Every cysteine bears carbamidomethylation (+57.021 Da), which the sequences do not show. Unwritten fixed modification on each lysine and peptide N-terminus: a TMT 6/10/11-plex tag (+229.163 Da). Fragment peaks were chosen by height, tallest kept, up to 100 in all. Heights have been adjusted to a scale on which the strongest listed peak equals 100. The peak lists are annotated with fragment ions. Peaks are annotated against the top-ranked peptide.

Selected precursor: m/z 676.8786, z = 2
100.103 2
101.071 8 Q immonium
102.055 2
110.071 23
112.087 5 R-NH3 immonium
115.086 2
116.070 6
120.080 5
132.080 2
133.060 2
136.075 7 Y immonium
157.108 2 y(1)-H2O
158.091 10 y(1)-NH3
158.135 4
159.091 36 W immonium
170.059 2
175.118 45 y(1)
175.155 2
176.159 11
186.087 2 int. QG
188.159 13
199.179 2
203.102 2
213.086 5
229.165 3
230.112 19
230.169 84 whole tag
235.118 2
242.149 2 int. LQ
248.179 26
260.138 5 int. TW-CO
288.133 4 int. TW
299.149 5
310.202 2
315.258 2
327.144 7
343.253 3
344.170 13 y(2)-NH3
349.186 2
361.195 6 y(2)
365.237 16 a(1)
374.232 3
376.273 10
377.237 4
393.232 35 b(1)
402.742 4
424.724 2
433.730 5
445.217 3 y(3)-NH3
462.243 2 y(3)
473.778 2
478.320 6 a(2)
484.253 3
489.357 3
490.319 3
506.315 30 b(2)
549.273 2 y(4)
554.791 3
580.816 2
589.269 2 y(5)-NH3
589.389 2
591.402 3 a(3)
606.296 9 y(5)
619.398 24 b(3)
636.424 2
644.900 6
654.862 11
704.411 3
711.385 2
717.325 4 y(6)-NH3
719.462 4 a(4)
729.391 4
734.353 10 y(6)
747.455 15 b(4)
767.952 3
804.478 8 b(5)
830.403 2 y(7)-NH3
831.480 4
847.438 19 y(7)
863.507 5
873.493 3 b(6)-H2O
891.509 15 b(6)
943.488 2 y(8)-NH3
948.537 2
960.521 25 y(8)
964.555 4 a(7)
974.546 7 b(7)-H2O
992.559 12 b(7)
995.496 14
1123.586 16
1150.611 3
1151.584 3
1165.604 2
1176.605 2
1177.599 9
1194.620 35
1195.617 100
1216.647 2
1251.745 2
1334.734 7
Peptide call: YLLQGSTWR, probability 99%
Mods: only the fixed ones; Precursor mass error: -1.8 ppm; Bond coverage: 8 of 8; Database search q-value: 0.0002; Species: Nematostella vectensis

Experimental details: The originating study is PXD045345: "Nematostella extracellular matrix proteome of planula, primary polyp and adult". The sample was obtained from Nematostella vectensis. Sample conditions: material: decellularized mesoglea (extracellular matrix). Proteins were cut into peptides with trypsin. Note that the instrument was Q Exactive.